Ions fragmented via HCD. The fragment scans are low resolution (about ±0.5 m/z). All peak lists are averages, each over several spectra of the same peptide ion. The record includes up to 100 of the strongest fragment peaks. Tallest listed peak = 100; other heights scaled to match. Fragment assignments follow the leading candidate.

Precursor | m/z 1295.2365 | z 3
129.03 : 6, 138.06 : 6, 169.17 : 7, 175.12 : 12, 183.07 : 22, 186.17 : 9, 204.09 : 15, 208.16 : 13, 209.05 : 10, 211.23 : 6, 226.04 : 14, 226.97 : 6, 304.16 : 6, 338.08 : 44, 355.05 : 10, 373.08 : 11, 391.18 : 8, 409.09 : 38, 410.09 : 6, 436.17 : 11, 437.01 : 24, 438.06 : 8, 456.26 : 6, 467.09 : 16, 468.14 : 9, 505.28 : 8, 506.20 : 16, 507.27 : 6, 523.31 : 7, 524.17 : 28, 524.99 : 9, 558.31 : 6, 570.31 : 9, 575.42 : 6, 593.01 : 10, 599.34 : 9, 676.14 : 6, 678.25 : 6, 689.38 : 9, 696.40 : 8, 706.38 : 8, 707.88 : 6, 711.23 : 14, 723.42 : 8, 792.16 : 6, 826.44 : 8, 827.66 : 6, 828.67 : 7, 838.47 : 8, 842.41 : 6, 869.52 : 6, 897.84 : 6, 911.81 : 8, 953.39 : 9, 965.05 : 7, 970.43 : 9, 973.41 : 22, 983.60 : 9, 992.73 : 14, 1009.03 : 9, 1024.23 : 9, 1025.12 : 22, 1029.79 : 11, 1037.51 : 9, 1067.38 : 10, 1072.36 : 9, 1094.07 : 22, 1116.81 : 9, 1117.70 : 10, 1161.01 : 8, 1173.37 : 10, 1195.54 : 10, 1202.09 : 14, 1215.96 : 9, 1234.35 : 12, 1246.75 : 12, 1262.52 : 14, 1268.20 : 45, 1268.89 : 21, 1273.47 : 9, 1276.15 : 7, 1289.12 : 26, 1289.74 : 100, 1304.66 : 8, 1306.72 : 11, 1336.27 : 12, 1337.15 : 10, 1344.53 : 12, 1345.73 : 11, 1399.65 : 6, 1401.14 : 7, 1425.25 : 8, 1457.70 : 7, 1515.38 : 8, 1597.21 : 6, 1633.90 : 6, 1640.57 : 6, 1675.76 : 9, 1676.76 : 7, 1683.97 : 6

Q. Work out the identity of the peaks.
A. 175.12 is y1 +R | 304.16 is y2 +E | 467.09 is y3 +Y | 711.23 is y5 +ED | 973.41 is y7 +FD | 1072.36 is y8 +V | 1173.37 is y9 +T | 1344.53 is y11 +GN | 1675.76 is y14 +PAY | 911.81 is y15 2+ +M(ox) | 1116.81 is y19 2+ | 1234.35 is y21 2+ +SM(ox) | 1336.27 is y23 2+ +GF | 226.04 is b2 +QP | 355.05 is b3 +E | 208.16 is b2-H2O | 338.08 is b3-NH3 | 436.17 is b4-H2O | 523.31 is b5-H2O | 524.17 is b5-NH3 | 723.42 is b7-H2O | 953.39 is b9-H2O | 1067.38 is b10-NH3 | 1195.54 is b11-H2O | 1399.65 is b13-H2O | 524.99 is b5-NH3 isotope | 1676.76 is y14 isotope

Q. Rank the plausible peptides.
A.
1. QPEVSSIDDLEGFSM(ox)GKPQM(ox)PAYGNTVFDEDYER | 99%

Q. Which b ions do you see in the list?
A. b2 and b3.

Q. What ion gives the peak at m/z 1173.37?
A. The peak at m/z 1173.37 belongs to y9, i.e. the last 9 residues (TVFDEDYER), charge 1+.